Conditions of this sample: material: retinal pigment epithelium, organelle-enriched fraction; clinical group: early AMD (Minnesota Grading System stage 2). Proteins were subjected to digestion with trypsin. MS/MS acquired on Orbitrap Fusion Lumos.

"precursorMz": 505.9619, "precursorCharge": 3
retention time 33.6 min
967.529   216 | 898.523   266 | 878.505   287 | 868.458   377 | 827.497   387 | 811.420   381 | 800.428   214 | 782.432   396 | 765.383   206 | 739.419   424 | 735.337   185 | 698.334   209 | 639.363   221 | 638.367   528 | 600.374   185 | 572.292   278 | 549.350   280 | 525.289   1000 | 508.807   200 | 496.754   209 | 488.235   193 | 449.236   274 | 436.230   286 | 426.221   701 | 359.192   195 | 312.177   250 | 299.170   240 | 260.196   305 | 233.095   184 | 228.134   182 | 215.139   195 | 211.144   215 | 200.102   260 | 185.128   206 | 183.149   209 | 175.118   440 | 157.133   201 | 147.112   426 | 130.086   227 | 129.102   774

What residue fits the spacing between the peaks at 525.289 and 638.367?
The spacing of 113.078 matches leucine or isoleucine (L/I), whose residue mass is 113.084.

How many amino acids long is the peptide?
13 residues.

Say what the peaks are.
525.29 -> y4+, 426.22 -> y3+, 638.37 -> y5+, 175.12 -> y1+, 739.42 -> y6+, 868.46 -> y7+, 878.51 -> b8+, 549.35 -> b5+, 312.18 -> y2+, 967.53 -> y8+

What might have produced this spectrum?
KLHAVVETLVNHR
Chance of being right: 0.99
Likely also present: IANLLKPDK [z=2] - 147.11 -> y1+, 185.13 -> b2+, 299.17 -> b3+, 359.19 -> y3+, 600.37 -> y5+, 827.50 -> y7+